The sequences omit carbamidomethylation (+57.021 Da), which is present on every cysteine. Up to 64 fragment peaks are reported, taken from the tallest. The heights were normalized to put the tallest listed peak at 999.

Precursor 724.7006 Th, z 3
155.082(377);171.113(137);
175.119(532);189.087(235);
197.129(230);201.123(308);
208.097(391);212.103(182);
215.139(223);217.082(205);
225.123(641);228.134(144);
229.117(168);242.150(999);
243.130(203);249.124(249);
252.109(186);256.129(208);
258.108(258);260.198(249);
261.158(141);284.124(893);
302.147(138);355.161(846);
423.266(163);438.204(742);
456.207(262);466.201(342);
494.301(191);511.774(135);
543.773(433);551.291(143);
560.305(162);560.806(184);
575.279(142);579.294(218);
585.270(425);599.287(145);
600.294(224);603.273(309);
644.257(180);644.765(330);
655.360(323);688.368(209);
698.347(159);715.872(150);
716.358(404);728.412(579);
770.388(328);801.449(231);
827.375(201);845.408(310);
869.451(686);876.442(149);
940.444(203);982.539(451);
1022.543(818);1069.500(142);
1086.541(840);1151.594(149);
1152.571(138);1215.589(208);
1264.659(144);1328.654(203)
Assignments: 242.150: b2; 284.124: internal-PGE; 355.161: internal-PGEA; 1086.541: b10; 1022.543: y9-CH4SO; 225.123: b2-NH3; 728.412: y6; 543.773: y9²⁺; 456.207: internal-PGEAT; 258.108: internal-GEA; 260.198: y2; 1215.589: y10; 1328.654: y11; 494.301: y4; 423.266: y3; 1151.594: y10-CH4SO; 599.287: y10-H2O²⁺; 511.774: y9-CH4SO²⁺
Ranked matches: {"LQPGEATFLEPNM[Oxidation]PHAYLK": 0.90}
Molecular formula: C99H150N24O29S; Share of listed intensity explained: 40%; Bond coverage: 8 of 18; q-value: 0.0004; Protein: Probable mannose-6-phosphate isomerase (ZK632.4, P34650); Protein positions: 245-263; Precursor neutral mass: 2171.080 Da

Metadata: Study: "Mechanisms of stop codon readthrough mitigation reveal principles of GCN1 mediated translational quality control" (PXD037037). The study's record names Caenorhabditis elegans and Homo sapiens. Proteins were digested with trypsin. Fragmentation: HCD; instrument: Q Exactive HF.